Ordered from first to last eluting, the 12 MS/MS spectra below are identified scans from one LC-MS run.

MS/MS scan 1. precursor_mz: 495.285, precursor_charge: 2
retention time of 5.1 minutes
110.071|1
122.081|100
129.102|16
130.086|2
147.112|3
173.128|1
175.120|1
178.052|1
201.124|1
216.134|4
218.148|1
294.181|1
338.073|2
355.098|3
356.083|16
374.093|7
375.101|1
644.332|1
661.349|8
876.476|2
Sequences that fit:
1) ISKPTTTNK: 90%
Modifications: none | Elemental formula: C42H76N12O15 | Bonds covered: 4 of 8
Peak labels:
  129.102 y1-H2O
  130.086 y1-NH3
  147.112 y1
  173.128 a2
  201.124 b2
  644.332 y6-NH3
  661.349 y6
  876.476 y8

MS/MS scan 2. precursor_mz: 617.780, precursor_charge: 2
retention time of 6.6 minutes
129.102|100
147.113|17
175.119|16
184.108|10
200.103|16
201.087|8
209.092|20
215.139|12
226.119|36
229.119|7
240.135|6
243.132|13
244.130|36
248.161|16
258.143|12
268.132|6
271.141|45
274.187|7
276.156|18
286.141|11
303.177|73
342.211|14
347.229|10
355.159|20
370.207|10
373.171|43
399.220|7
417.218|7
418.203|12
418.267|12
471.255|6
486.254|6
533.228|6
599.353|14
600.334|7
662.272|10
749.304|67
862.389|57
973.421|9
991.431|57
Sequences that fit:
1) DKEISEDDQR: 99%
Modifications: none | Elemental formula: C48H79N15O23 | Bonds covered: 8 of 9
Peak labels:
  175.119 y1
  215.139 int EI-CO
  226.119 b2-H2O
  240.135 int KE-H2O
  243.132 int EI
  244.130 b2
  258.143 int KE
  303.177 y2
  355.159 b3-H2O
  373.171 b3
  418.203 y3
  486.254 b4
  533.228 y4
  662.272 y5
  749.304 y6
  862.389 y7
  973.421 y8-H2O
  991.431 y8

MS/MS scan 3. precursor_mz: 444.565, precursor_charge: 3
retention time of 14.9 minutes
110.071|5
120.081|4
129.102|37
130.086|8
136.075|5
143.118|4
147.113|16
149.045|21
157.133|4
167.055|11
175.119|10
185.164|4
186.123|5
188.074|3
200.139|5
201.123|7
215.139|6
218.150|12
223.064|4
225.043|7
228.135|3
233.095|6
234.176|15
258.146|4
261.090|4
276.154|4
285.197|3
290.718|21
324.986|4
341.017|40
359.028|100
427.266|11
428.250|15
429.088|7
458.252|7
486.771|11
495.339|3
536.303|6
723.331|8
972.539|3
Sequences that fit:
1) MEVSGGGKKPWR: 90%
Modifications: none | Elemental formula: C58H94N18O16S | Bonds covered: 4 of 11
Peak labels:
  175.119 y1
  233.095 a2
  261.090 b2
  458.252 y3
  486.771 y9++
  536.303 y10++
  972.539 y9

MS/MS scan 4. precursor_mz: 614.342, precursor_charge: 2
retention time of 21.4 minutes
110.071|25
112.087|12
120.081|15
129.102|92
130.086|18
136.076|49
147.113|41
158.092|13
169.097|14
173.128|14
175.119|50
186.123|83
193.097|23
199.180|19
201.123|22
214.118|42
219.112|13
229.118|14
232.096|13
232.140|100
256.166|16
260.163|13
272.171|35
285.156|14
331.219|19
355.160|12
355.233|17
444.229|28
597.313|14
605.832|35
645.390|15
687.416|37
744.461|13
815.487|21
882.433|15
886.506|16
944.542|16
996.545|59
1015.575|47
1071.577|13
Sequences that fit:
1) RLVAQELADGR: 90%
Modifications: none | Elemental formula: C51H90N18O17 | Bonds covered: 3 of 10
Peak labels:
  112.087 R-NH3 immonium
  158.092 y1-NH3
  175.119 y1
  232.140 y2
  605.832 precursor-NH3++
  996.545 b9
  1071.577 y10

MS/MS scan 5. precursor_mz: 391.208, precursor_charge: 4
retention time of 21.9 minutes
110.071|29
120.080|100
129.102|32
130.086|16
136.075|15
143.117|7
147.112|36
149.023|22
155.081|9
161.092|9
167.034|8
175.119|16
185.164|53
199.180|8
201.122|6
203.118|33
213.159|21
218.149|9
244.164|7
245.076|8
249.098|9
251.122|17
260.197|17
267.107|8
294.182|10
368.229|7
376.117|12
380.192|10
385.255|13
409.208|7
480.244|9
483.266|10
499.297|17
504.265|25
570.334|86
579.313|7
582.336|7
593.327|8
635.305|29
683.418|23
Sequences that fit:
1) LEHLQEVMVHQAK: 90%
Modifications: none | Elemental formula: C68H112N20O20S | Bonds covered: 5 of 12
Peak labels:
  110.071 H immonium
  129.102 y1-H2O
  130.086 y1-NH3
  147.112 y1
  201.122 y2-NH3
  218.149 y2
  380.192 b3
  483.266 y4
  582.336 y5

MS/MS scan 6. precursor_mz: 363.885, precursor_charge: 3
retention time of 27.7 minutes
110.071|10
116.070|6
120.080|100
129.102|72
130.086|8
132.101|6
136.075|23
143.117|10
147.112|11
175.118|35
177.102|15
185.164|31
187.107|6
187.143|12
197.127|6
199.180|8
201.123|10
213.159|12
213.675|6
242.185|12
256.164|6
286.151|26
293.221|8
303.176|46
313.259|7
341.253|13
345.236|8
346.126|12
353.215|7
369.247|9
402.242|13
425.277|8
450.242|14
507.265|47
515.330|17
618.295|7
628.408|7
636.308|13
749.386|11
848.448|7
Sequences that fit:
1) LKVLEGFQR: 99%
Modifications: none | Elemental formula: C50H84N14O13 | Bonds covered: 7 of 8
Peak labels:
  120.080 F immonium
  175.118 y1
  185.164 int VL-CO
  213.159 int VL
  242.185 b2
  286.151 y2-NH3
  303.176 y2
  313.259 a3
  341.253 b3
  450.242 y3
  507.265 y4
  618.295 y5-H2O
  636.308 y5
  749.386 y6

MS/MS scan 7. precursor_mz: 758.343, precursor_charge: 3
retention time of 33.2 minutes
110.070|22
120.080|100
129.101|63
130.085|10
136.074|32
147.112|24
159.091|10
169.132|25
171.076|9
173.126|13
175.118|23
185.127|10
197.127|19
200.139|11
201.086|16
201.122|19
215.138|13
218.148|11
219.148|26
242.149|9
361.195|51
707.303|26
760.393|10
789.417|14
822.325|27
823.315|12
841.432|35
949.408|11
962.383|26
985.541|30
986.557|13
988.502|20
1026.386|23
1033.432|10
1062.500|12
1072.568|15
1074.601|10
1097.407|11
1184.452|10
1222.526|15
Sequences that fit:
1) KAELGVDGAFTSAGM[+15.9949]DGSSDWR: 90%
Modifications: oxidation on M15 | Elemental formula: C95H145N27O36S | Bonds covered: 9 of 21
Peak labels:
  120.080 F immonium
  159.091 W immonium
  175.118 y1
  200.139 b2
  361.195 y2
  707.303 y6
  822.325 y7
  841.432 b9
  962.383 y9-CH4SO
  988.502 b10
  1026.386 y9
  1033.432 y10-CH4SO
  1184.452 y11

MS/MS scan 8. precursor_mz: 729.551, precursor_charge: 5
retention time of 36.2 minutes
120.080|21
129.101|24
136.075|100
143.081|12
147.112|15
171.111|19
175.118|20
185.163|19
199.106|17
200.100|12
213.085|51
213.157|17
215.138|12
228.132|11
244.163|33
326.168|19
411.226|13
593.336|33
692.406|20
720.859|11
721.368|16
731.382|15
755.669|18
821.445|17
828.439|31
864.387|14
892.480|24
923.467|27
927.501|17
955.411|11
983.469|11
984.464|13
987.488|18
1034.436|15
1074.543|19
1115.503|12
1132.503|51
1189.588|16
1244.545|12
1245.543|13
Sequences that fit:
1) HLISAAVEAYPDIPVC[+57.0215]MHQDHGQSPSVC[+57.0215]QGAIR: 90%
Modifications: carbamidomethylation on C16 and carbamidomethylation on C28 | Elemental formula: C155H243N47O49S3 | Bonds covered: 8 of 32
Peak labels:
  136.075 Y immonium
  143.081 int AA
  171.111 int AV
  175.118 y1
  213.085 int PD
  326.168 int PDI
  411.226 b8++
  593.336 b6
  692.406 b7
  821.445 b8
  892.480 b9
  987.488 y9
  1034.436 y18++
  1115.503 b20-H2O++
  1132.503 y20++

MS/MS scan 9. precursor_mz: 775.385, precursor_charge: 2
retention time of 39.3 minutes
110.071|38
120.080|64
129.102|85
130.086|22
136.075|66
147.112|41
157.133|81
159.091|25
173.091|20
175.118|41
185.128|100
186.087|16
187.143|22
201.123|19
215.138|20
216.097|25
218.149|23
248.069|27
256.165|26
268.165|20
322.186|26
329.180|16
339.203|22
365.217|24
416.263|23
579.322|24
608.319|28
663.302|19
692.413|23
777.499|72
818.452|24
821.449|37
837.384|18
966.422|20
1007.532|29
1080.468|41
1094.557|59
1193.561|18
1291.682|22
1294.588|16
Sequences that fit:
1) ALATLNENDGWFAK: 99%
Modifications: none | Elemental formula: C70H104N18O22 | Bonds covered: 10 of 13
Peak labels:
  120.080 F immonium
  129.102 y1-H2O
  130.086 y1-NH3
  147.112 y1
  157.133 a2
  159.091 W immonium
  173.091 int AT
  185.128 b2
  187.143 int TL-CO
  201.123 y2-NH3
  215.138 int TL
  218.149 y2
  256.165 b3
  329.180 int TLN
  339.203 b4-H2O
  365.217 y3
  608.319 y5
  837.384 y7
  966.422 y8
  1080.468 y9
  1193.561 y10
  1294.588 y11
Probable second peptide in the scan: ASGGGQSWELYGALR (2+), giving y1 175.118, b3 216.097, y4 416.263, y5 579.322, y7 821.449, y8 1007.532, y9 1094.557

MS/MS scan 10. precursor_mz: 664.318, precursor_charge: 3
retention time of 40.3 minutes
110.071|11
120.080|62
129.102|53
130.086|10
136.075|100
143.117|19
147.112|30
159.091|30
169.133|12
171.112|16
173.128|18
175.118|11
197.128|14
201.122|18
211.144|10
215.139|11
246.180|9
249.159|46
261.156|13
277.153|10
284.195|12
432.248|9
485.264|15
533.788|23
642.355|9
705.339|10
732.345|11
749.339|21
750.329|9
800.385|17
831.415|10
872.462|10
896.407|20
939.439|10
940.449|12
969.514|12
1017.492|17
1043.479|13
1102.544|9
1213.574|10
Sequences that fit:
1) YLDPAEAEHFISGEGEVK: 90%
Modifications: none | Elemental formula: C89H131N21O31 | Bonds covered: 7 of 17
Peak labels:
  110.071 H immonium
  120.080 F immonium
  129.102 y1-H2O
  130.086 y1-NH3
  136.075 Y immonium
  147.112 y1
  173.128 int IS-CO
  201.122 int IS
  246.180 y2
  249.159 a2
  277.153 b2
  432.248 y4
  705.339 y7
  800.385 y15++
  1102.544 y10
  1213.574 y11-H2O

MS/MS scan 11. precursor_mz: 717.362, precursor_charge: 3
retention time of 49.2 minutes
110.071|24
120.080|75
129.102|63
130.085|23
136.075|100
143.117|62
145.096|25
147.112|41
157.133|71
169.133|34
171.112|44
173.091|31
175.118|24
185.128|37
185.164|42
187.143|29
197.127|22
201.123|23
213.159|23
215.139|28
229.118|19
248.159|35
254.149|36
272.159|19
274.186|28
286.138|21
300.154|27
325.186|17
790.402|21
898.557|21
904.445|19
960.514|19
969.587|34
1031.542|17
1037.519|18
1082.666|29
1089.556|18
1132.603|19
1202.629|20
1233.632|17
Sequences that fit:
1) GLTAATGM[+15.9949]DALTHAIEGYITK: 90%
Modifications: oxidation on M8 | Elemental formula: C93H152N24O32S | Bonds covered: 7 of 20
Peak labels:
  110.071 H immonium
  129.102 y1-H2O
  130.085 y1-NH3
  136.075 Y immonium
  143.117 a2
  147.112 y1
  171.112 b2
  248.159 y2
  254.149 b3-H2O
  272.159 b3
  300.154 int DAL
  325.186 b4-H2O
  904.445 y17++
  1031.542 y9
  1132.603 y10

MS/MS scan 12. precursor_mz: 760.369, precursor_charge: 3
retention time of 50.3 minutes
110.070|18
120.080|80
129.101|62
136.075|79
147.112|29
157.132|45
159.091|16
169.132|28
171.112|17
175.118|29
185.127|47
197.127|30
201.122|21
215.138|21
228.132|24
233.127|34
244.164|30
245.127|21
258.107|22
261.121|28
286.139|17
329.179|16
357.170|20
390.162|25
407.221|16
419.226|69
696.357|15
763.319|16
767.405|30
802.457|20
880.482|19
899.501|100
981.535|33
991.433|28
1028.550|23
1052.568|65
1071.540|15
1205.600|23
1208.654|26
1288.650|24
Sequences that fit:
1) DLKGGDEFEPYEPSALLGWR: 90%
Modifications: none | Elemental formula: C104H151N25O33 | Bonds covered: 5 of 19
Peak labels:
  120.080 F immonium
  136.075 Y immonium
  159.091 W immonium
  175.118 y1
  201.122 a2
  390.162 int EPY
  802.457 y7
  899.501 y8
  991.433 b9
  1028.550 y9
  1288.650 y11

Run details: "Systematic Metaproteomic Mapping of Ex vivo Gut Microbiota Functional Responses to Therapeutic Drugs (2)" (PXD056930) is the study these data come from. The study tests how 312 therapeutic compounds affect the metaproteomes of six ex vivo cultured human gut microbiota, looking at functional redundancy and antimicrobial resistance proteins. This deposit holds two label-free runs from the drug-screen plates. Conditions of this sample: organism: human gut metagenome; material: feces (ex vivo cultured gut microbiota). The protease used was trypsin. Setup: Orbitrap Exploris 480, HCD.